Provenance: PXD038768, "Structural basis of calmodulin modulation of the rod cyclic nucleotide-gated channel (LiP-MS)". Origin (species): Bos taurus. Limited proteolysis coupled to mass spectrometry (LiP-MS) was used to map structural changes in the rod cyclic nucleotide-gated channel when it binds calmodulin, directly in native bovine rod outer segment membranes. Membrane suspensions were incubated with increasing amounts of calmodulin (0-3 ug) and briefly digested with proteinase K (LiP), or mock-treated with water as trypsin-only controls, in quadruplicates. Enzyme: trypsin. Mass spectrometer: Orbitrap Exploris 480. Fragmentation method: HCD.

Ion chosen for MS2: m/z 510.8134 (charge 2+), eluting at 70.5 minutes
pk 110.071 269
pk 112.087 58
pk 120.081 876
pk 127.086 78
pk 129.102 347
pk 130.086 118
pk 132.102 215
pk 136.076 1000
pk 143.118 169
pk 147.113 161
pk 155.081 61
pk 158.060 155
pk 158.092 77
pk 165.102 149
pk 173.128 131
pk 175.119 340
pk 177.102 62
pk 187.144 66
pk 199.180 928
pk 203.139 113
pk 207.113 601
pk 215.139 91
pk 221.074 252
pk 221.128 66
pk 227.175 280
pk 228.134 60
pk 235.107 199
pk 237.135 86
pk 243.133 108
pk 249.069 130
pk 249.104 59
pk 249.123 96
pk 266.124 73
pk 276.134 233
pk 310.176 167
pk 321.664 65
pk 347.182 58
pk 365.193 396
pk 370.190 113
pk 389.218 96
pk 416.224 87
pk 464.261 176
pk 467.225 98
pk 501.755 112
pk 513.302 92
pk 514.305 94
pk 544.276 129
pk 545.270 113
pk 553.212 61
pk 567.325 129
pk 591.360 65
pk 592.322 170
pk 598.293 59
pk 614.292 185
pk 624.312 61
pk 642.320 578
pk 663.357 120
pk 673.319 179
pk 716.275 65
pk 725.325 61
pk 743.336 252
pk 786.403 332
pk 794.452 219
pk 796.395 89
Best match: LIVQHVQAL (0.70)
Neutral mass: 1019.612 Da
Ions assigned:
110.071 → H immonium
132.102 → y1
199.180 → a2
203.139 → y2
227.175 → b2
389.218 → y7-NH3++
567.325 → y5
591.360 → b5
794.452 → y7